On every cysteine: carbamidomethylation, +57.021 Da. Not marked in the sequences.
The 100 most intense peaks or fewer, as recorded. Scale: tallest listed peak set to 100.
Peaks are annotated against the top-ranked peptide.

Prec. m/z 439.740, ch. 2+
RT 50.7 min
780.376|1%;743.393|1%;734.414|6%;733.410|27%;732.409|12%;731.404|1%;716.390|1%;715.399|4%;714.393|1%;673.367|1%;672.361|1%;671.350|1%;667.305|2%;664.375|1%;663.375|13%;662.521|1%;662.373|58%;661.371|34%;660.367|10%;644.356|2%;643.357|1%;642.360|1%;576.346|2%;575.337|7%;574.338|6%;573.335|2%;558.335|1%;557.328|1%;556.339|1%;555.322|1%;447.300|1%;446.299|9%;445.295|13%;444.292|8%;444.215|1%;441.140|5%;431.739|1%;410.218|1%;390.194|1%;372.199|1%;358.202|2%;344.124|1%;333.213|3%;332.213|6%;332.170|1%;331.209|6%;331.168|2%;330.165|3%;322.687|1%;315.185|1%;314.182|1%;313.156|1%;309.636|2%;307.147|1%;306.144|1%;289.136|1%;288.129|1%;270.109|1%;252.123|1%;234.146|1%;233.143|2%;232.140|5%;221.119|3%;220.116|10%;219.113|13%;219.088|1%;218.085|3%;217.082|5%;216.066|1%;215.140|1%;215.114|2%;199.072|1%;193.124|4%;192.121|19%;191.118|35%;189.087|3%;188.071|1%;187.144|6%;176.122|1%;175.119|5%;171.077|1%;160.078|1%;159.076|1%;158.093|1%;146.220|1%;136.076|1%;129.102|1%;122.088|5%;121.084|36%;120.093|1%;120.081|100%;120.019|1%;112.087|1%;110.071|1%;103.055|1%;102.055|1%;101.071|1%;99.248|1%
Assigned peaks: 175.119 y1 +R, 232.140 y2 +G, 331.209 y3 +V, 444.292 y4 +L, 573.335 y5 +E, 660.367 y6 +S, 731.404 y7 +A, 219.113 b2 +FA, 306.144 b3 +S, 158.093 y1-NH3, 215.114 y2-NH3, 314.182 y3-NH3, 555.322 y5-H2O, 642.360 y6-H2O, 191.118 a2, 159.076 internal AS, 189.087 internal SE-CO, 199.072 internal SE-H2O, 217.082 internal SE, 330.165 internal SEL, 102.055 imm. E, 112.087 imm. R-NH3, 120.081 imm. F, 176.122 y1 13C
Sequence: FASELVGR
Confidence: 99%
Modified residues: none
Elemental formula: C39H63N11O12
Theoretical neutral mass: 877.4658 Da
Intensity explained: 38%
Bonds covered: 7 of 7
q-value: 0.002
From protein: Vitellogenin (RvY_01318-1, A0A1D1UN12)
Taxon: Ramazzottius varieornatus
Precursor neutral mass: 877.465 Da
Residues whose order the peaks leave open: none

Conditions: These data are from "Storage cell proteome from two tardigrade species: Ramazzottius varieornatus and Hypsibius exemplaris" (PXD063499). Species listed for the study: Ramazzottius varieornatus and Hypsibius exemplaris. The sample: material: storage cells; treatment: starved 48 h. The peptides result from digestion with trypsin. Spectra from Orbitrap Exploris 480, fragmentation method HCD.